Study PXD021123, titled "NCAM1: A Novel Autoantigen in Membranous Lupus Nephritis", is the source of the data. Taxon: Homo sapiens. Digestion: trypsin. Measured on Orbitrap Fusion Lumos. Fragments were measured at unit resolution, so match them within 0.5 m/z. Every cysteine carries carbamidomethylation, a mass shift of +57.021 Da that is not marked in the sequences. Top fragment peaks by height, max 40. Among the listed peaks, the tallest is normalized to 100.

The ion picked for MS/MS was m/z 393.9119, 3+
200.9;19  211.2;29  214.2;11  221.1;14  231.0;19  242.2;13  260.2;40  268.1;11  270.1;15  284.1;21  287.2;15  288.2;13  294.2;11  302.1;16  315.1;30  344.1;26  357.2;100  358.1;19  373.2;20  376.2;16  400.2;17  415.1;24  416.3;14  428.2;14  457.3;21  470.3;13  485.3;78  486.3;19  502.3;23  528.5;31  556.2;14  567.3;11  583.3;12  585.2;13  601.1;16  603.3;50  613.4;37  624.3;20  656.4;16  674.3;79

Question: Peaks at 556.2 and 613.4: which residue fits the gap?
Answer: A residue mass of 57.0, that of glycine (G), matches the observed gap of 57.2.

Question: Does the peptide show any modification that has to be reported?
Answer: No, none to report.

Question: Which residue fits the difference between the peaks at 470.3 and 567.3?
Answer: A gap of 97.0 fits proline (P), residue mass 97.1.

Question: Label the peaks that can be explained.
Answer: 260.2 = y2 +IK | 357.2 = y3 +P | 470.3 = y4 +I | 567.3 = y5 +P | 284.1 = y5++ | 624.3 = y6 +G | 214.2 = b2 +RG | 315.1 = b3 +T | 428.2 = b4 +I | 485.3 = b5 +G | 556.2 = b6 +A | 613.4 = b7 +G | 242.2 = y2-H2O | 287.2 = a3 | 400.2 = a4 | 457.3 = a5 | 358.1 = y3 isotope | 486.3 = b5 isotope

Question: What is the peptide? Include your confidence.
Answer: RGTIGAGPIPIK [0.99]

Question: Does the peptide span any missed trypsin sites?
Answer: After R1; 1 in total.

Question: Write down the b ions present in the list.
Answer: b2, b3, b4, b5, b6 and b7.

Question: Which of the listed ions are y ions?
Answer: y2, y3, y4, y5 and y6.